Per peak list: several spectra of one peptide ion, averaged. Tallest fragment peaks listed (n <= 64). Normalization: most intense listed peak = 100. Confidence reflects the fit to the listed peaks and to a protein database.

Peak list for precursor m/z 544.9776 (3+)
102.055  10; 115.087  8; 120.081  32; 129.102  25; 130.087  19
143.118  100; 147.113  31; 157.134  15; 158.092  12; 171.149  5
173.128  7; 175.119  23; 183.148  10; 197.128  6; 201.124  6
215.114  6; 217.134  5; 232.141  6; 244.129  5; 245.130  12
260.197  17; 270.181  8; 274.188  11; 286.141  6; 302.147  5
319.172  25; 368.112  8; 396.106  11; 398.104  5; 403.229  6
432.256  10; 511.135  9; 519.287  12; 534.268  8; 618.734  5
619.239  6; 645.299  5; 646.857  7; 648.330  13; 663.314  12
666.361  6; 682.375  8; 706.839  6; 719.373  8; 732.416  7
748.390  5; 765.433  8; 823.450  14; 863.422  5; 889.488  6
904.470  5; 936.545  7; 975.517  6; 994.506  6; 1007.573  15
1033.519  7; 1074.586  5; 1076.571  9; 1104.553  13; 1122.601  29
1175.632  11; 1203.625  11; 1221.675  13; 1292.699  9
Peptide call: AVVAAVDALGLLEEIK and a sodium ion in place of a proton (+21.982 Da), position not fixed by the fragments
Probability: 99%
Taxon: Escherichia coli
Annotation:
  143.118 a2
  147.113 y1
  1122.601 y10
  129.102 y1-H2O
  130.087 y1-NH3
  260.197 y2
  648.330 b7
  1221.675 y11
  102.055 imm. E
  1292.699 y12
  270.181 b3
  682.375 y13 2+
  719.373 b8
  646.857 y12 2+

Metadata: Sample origin: Escherichia coli. Fragmented using HCD.